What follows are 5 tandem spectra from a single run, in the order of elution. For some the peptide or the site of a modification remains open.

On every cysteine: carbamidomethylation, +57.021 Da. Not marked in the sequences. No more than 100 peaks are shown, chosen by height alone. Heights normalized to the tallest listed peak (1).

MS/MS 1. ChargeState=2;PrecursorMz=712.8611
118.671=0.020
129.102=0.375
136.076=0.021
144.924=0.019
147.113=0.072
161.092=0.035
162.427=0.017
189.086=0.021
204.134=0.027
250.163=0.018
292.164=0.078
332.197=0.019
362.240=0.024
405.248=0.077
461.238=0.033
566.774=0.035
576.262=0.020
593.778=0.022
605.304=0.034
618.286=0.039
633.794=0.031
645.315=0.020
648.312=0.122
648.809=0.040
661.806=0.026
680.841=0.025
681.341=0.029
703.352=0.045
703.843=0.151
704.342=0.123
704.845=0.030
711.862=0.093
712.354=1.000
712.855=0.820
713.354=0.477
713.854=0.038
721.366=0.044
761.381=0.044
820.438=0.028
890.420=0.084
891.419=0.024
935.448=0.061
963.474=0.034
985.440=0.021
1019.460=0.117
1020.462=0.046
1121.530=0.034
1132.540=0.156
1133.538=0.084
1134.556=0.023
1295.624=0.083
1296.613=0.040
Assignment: KYIEEGKDEQGK at M+1
Estimated confidence: 0.99
Peak annotations:
129.102: y1-H2O
136.076: Y immonium
147.113: y1
204.134: y2
292.164: b2
332.197: y3
405.248: b3
461.238: y4
566.774: y10++
576.262: y5
645.315: b5-H2O
648.312: y11++
648.809: y11++ isotope
703.352: parent-H2O++
703.843: parent-NH3++
704.342: parent-NH3++ isotope
704.845: parent-NH3++ 2nd isotope
712.354: parent++
712.855: parent++ isotope
713.354: parent++ 2nd isotope
713.854: parent++ 3rd isotope
761.381: y7
890.420: y8
891.419: y8 isotope
963.474: b8
1019.460: y9
1020.462: y9 isotope
1132.540: y10
1133.538: y10 isotope
1295.624: y11

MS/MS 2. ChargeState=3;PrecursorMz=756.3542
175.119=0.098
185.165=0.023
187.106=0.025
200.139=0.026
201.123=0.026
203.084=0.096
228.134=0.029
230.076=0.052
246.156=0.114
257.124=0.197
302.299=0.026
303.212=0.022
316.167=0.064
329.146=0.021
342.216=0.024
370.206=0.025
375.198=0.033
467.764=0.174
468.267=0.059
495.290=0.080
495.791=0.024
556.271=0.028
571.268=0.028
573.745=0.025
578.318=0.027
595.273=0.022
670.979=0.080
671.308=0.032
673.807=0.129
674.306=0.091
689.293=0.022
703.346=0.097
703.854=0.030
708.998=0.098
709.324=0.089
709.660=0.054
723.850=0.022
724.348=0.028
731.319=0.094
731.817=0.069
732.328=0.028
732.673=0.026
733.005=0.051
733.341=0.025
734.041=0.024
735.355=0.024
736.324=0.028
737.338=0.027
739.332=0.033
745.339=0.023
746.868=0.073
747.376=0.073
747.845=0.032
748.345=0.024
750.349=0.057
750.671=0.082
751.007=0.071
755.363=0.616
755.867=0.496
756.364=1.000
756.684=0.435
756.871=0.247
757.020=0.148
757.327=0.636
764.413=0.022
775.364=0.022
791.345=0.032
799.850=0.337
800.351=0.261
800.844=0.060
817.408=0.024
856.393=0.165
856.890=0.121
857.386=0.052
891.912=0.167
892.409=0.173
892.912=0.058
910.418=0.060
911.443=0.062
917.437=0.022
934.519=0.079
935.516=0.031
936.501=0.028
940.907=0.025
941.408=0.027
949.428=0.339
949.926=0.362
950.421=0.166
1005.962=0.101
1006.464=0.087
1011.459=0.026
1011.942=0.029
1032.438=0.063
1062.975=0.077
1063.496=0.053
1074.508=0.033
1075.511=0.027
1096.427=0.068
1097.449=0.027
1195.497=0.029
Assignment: AANLDAIHDTVH[Oxidation]EM[Oxidation]ARDEAR
Estimated confidence: 0.70
Alternative assignments: other (0.30)
Peak annotations:
175.119: y1
200.139: internal NL-CO
201.123: internal TV
228.134: internal NL
246.156: y2
257.124: b3
342.216: a4
370.206: b4
375.198: y3
556.271: b6
573.745: y9++
670.979: y17+++
671.308: y17+++ isotope
673.807: y11++
674.306: y11++ isotope
708.998: y18+++
731.319: y12++
731.817: y12++ isotope
732.673: y19+++
733.005: y19+++ isotope
733.341: y19+++ 2nd isotope
750.349: parent-H2O+++
750.671: parent-NH3+++
751.007: parent-NH3+++ isotope
791.345: y13-NH3++
799.850: y13++
800.351: y13++ isotope
856.393: y14++
856.890: y14++ isotope
857.386: y14++ 2nd isotope
891.912: y15++
892.409: y15++ isotope
892.912: y15++ 2nd isotope
940.907: y16-NH3++
941.408: y16-NH3++ isotope
949.428: y16++
949.926: y16++ isotope
950.421: y16++ 2nd isotope
1005.962: y17++
1006.464: y17++ isotope
1011.459: b18++
1062.975: y18++

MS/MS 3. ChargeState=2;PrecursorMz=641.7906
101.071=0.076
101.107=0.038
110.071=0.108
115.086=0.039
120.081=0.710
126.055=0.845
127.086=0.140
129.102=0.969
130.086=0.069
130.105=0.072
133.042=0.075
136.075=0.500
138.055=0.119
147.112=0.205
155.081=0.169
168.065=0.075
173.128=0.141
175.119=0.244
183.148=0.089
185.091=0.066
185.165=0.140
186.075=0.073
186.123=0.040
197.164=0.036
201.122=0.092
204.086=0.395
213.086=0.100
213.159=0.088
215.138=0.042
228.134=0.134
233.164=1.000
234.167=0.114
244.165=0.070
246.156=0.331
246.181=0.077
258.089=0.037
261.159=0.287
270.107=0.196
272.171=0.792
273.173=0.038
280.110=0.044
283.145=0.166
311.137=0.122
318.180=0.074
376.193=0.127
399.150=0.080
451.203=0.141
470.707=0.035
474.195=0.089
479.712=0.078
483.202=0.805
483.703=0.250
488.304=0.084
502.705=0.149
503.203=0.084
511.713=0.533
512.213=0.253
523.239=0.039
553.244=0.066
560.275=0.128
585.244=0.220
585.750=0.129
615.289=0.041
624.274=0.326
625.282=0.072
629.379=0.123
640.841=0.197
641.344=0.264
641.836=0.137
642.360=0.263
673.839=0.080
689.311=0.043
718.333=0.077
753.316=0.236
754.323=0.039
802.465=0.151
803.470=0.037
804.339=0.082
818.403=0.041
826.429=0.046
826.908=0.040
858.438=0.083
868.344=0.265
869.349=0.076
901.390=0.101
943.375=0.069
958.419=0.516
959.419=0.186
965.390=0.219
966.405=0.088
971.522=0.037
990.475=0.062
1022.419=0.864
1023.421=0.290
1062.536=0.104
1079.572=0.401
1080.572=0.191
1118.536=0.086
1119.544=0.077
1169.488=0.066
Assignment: IFGPDE[Methyl]SM[Oxidation]SNR
Estimated confidence: 0.40
Alternative assignments: other (0.60)
Peak annotations:
120.081: F immonium
175.119: y1
233.164: a2
234.167: a2 isotope
261.159: b2
270.107: internal GPD
318.180: b3
376.193: y3
451.203: y8-CH4SO++
474.195: y8-H2O++
479.712: y9-CH4SO++
483.202: y8++
483.703: y8++ isotope
502.705: y9-H2O++
503.203: y9-H2O++ isotope
511.713: y9++
512.213: y9++ isotope
553.244: y10-CH4SO++
585.244: y10++
585.750: y10++ isotope
753.316: y6
754.323: y6 isotope
868.344: y7
869.349: y7 isotope
958.419: y9-CH4SO
959.419: y9-CH4SO isotope
965.390: y8
1022.419: y9
1023.421: y9 isotope
1169.488: y10

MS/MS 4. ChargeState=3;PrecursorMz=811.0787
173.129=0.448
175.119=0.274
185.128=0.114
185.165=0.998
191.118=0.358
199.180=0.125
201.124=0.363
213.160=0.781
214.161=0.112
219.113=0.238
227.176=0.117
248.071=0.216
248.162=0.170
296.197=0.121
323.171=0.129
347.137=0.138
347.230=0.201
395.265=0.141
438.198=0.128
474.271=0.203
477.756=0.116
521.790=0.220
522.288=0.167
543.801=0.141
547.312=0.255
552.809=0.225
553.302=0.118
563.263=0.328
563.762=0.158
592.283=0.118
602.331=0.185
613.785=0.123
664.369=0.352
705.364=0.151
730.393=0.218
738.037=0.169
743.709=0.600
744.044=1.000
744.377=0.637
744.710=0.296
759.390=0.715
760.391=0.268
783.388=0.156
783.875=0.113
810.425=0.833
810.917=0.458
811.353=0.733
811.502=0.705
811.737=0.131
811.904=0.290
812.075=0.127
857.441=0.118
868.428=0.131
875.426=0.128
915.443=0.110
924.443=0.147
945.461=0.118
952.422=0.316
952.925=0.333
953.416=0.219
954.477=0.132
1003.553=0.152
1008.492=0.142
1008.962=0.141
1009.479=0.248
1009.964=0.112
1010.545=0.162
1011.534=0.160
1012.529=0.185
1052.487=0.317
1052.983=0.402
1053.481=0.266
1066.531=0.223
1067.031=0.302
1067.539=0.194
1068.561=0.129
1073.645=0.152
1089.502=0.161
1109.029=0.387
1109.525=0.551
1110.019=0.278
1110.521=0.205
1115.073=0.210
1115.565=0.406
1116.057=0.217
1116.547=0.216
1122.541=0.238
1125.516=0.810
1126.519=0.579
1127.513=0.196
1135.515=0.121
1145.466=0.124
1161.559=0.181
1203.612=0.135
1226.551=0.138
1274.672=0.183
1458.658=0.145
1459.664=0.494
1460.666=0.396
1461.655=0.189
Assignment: LVLSLGYSHPVEMEDPDGIETK at M+2
Estimated confidence: 0.90
Peak annotations:
185.165: a2
213.160: b2
214.161: b2 isotope
248.162: y2
395.265: b4-H2O
547.312: y5
759.390: y7
760.391: y7 isotope
875.426: b16-H2O++
952.422: y17++
952.925: y17++ isotope
1008.962: y18++
1052.487: y19++
1052.983: y19++ isotope
1053.481: y19++ 2nd isotope
1109.029: y20++
1109.525: y20++ isotope
1110.019: y20++ 2nd isotope
1110.521: y20++ 3rd isotope
1459.664: y13
1460.666: y13 isotope

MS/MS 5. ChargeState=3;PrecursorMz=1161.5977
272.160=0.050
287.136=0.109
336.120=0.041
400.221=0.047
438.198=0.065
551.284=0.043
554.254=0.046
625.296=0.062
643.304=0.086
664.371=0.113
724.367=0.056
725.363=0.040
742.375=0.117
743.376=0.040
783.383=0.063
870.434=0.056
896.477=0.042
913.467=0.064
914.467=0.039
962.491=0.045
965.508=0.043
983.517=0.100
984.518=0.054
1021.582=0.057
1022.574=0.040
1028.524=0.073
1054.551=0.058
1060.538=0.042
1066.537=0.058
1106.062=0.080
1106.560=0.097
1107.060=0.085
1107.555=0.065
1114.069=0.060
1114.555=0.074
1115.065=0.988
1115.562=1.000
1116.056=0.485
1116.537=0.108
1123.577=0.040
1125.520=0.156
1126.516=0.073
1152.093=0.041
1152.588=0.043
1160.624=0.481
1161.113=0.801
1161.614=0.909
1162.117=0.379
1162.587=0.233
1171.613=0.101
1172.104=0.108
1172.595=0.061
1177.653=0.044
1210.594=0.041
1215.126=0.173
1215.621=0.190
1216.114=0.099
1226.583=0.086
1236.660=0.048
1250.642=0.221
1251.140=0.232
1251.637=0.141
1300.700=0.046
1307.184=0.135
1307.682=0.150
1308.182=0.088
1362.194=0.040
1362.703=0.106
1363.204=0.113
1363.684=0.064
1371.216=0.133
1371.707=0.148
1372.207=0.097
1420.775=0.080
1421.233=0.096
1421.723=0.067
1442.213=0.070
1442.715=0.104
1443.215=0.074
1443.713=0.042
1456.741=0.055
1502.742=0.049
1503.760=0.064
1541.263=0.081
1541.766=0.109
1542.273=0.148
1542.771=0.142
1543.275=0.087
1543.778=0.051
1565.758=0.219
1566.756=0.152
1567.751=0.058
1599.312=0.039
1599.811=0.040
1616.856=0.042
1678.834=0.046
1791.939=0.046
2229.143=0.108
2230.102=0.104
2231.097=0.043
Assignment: SAQLGDAVQLASLPPAGDILPNKTP[Oxidation]CYITGWGR
Estimated confidence: 0.40
Alternative assignments: SAQLGDAVQLASLPPAGDILPNKTPCYITGW[Oxidation]GR (0.35); other (0.25)
Same sequence; the site is what is uncertain.
Peak annotations (top candidate):
272.160: internal LAS
287.136: b3
400.221: b4
438.198: internal PPAGD
551.284: internal PPAGDI
554.254: b6-H2O
625.296: b7-H2O
643.304: b7
724.367: b8-H2O
742.375: b8
743.376: b8 isotope
783.383: y13++
870.434: b9
896.477: y15++
965.508: b10-H2O
983.517: b10
984.518: b10 isotope
1054.551: b11
1066.537: y19++
1106.062: y20-H2O++
1106.560: y20-H2O++ isotope
1107.060: y20-H2O++ 2nd isotope
1107.555: y20-H2O++ 3rd isotope
1115.065: y20++
1115.562: y20++ isotope
1116.056: y20++ 2nd isotope
1123.577: b12-H2O
1125.520: y9
1126.516: y9 isotope
1171.613: y21++
1172.104: y21++ isotope
1215.126: y22++
1215.621: y22++ isotope
1216.114: y22++ 2nd isotope
1226.583: y10
1236.660: b13-H2O
1250.642: y23++
1251.140: y23++ isotope
1251.637: y23++ 2nd isotope
1307.184: y24++
1307.682: y24++ isotope
1308.182: y24++ 2nd isotope
1362.194: y25-H2O++
1362.703: y25-NH3++
1363.204: y25-NH3++ isotope
1371.216: y25++
1371.707: y25++ isotope
1372.207: y25++ 2nd isotope
1420.775: y26++
1565.758: y13
1566.756: y13 isotope
1567.751: y13 2nd isotope
1678.834: y14
1791.939: y15
2229.143: y20

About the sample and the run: The proteins underwent trypsin digestion.